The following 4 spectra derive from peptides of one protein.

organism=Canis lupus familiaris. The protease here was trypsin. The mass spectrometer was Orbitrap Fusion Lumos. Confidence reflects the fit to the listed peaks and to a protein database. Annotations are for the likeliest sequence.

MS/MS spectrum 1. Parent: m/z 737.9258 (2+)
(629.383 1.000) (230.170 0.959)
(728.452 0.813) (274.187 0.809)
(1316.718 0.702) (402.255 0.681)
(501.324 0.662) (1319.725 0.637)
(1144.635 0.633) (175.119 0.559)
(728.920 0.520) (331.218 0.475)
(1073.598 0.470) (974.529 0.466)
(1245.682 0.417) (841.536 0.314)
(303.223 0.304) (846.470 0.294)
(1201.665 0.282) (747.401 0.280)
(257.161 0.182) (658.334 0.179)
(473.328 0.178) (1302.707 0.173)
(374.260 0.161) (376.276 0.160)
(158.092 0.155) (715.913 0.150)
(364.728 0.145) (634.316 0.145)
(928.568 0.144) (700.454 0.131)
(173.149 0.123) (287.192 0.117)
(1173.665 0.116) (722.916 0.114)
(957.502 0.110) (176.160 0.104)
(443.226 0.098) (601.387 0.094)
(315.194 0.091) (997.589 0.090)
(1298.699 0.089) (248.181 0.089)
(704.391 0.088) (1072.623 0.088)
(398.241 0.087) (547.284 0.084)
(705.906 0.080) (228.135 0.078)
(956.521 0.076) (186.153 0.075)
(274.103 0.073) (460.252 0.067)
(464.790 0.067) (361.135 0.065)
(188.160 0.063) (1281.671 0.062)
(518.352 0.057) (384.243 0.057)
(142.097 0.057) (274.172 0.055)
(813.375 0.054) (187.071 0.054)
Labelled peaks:
mz,ion
175.119,y1 +R
274.187,y2 +V
460.252,y4 +GE
547.284,y5 +S
634.316,y6 +S
747.401,y7 +L
846.470,y8 +V
974.529,y9 +Q
1073.598,y10 +V
1144.635,y11 +A
331.218,b1 +(tmt)-T
402.255,b2 +A
501.324,b3 +V
629.383,b4 +Q
728.452,b5 +V
841.536,b6 +L
928.568,b7 +S
1072.623,b9 +SG
1201.665,b10 +E
158.092,y1-NH3
257.161,y2-NH3
443.226,y4-NH3
956.521,y9-H2O
957.502,y9-NH3
384.243,b2-H2O
997.589,b8-H2O
303.223,a1
374.260,a2
473.328,a3
601.387,a4
700.454,a5
1173.665,a10
728.920,precursor-H2O 2+
187.071,int(GE)
228.135,int(VQ)
274.103,int(SGE)
361.135,int(SSGE)
398.241,int(AVQV)
230.170,intact tag
Possible peptides:
* (tmt)-TAVQVLSSGEVR (confidence 99%)

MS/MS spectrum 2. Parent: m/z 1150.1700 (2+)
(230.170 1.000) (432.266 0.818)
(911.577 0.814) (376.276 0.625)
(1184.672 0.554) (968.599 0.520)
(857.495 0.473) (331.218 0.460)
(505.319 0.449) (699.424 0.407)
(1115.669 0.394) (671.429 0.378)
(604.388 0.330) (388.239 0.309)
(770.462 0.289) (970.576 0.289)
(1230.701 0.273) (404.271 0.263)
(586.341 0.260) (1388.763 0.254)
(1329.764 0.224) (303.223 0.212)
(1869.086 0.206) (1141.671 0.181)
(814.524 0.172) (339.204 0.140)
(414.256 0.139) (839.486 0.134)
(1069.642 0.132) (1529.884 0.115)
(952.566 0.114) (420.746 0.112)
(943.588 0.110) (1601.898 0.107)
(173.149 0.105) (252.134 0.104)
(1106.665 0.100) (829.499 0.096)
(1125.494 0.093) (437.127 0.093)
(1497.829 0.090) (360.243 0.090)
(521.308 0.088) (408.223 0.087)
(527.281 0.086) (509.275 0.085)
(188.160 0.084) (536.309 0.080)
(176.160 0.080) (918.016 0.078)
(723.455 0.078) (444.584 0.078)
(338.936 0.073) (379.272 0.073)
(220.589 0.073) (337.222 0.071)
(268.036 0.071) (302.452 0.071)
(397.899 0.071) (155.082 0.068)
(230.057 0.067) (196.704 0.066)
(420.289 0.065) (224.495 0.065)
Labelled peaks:
mz,ion
376.276,y1 +K(tmt)
505.319,y2 +E
604.388,y3 +V
814.524,y5 +PL
911.577,y6 +P
968.599,y7 +G
1115.669,y8 +F
1230.701,y9 +D
1329.764,y10 +V
1529.884,y12 +SI
331.218,b1 +(tmt)-T
432.266,b2 +T
586.341,b4 +PG
699.424,b5 +L
770.462,b6 +A
857.495,b7 +S
970.576,b8 +I
1069.642,b9 +V
1184.672,b10 +D
1388.763,b12 +FG
414.256,b2-H2O
839.486,b7-H2O
952.566,b8-H2O
303.223,a1
404.271,a2
671.429,a5
829.499,a7
155.082,int(PG)
252.134,int(GPP)
339.204,int(PGLA)
536.309,int(PPLVE)
230.170,intact tag
Possible peptides:
* (tmt)-TTPGLASIVDFGPPLVEK(tmt) (confidence 99%)

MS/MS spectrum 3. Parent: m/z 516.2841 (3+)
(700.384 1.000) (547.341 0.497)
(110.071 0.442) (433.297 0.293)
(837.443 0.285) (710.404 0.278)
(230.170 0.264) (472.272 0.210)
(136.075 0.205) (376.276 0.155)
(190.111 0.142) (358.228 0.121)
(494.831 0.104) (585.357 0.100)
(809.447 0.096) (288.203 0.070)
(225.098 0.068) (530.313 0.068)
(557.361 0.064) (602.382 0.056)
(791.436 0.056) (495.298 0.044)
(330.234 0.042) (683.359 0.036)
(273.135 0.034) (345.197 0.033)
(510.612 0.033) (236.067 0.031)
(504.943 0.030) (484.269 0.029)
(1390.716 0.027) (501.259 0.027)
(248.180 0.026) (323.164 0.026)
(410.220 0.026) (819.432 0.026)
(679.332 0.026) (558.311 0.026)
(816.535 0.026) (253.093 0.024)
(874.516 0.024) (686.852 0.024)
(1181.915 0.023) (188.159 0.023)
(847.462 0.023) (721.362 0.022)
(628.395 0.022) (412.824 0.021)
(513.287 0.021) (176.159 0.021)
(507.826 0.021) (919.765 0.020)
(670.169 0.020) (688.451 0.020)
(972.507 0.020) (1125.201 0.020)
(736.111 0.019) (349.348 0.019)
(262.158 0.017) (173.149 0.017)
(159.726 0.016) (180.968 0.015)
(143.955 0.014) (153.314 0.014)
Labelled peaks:
mz,ion
376.276,y1 +K(tmt)
433.297,y2 +G
547.341,y3 +N
710.404,y4 +Y
847.462,y5 +H
358.228,b1 +(tmt)-Q
472.272,b2 +N
585.357,b3 +L
700.384,b4 +D
837.443,b5 +H
530.313,y3-NH3
683.359,b4-NH3
819.432,b5-H2O
410.220,b5-H2O 2+
330.234,a1
557.361,a3
809.447,a5
510.612,precursor-NH3 3+
225.098,int(DH-CO)
253.093,int(DH)
110.071,Imm-H
136.075,Imm-Y
230.170,intact tag
Possible peptides:
* (tmt)-QNLDHYNGK(tmt) (confidence 99%)

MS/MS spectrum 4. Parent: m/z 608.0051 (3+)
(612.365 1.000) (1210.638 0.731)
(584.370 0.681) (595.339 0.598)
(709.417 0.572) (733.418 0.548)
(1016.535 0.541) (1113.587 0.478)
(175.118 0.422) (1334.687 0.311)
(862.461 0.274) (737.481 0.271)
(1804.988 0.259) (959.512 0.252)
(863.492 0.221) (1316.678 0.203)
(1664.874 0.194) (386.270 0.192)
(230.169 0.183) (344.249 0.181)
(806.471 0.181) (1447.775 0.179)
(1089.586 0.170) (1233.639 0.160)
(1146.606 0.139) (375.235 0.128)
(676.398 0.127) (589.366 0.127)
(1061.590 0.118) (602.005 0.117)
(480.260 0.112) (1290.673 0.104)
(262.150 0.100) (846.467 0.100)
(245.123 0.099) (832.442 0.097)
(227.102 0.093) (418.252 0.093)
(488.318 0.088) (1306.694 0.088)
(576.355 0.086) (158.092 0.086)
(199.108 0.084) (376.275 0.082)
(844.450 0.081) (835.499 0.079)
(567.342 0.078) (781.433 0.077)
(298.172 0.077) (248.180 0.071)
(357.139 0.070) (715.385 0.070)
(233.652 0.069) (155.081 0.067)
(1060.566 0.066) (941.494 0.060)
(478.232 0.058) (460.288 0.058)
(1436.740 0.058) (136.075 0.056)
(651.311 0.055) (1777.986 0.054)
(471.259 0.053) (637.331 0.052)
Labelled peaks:
mz,ion
175.118,y1 +R
262.150,y2 +S
375.235,y3 +I
488.318,y4 +L
589.366,y5 +T
676.398,y6 +S
733.418,y7 +G
862.461,y8 +E
959.512,y9 +P
480.260,y9 2+
1016.535,y10 +G
1113.587,y11 +P
1210.638,y12 +P
1436.740,y14 +PE
386.270,b1 +(tmt)-R
612.365,b3 +PE
709.417,b4 +P
806.471,b5 +P
863.492,b6 +G
1089.586,b8 +PE
1146.606,b9 +G
1233.639,b10 +S
1334.687,b11 +T
1447.775,b12 +L
158.092,y1-NH3
245.123,y2-NH3
844.450,y8-H2O
941.494,y9-H2O
471.259,y9-H2O 2+
233.652,b2-NH3 2+
595.339,b3-NH3
298.172,b3-NH3 2+
846.467,b6-NH3
1316.678,b11-H2O
715.385,b12-H2O 2+
584.370,a3
835.499,a6
1061.590,a8
1306.694,a11
602.005,precursor-H2O 3+
155.081,int(PG)
199.108,int(PE-CO)
227.102,int(PE)
478.232,int(PEPPG)
230.169,intact tag
Possible peptides:
* (tmt)-RPEPPGPEGSTLISR (confidence 99%)

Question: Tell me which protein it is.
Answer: KIAA1217 (KIAA1217, A0A8P0S9T5).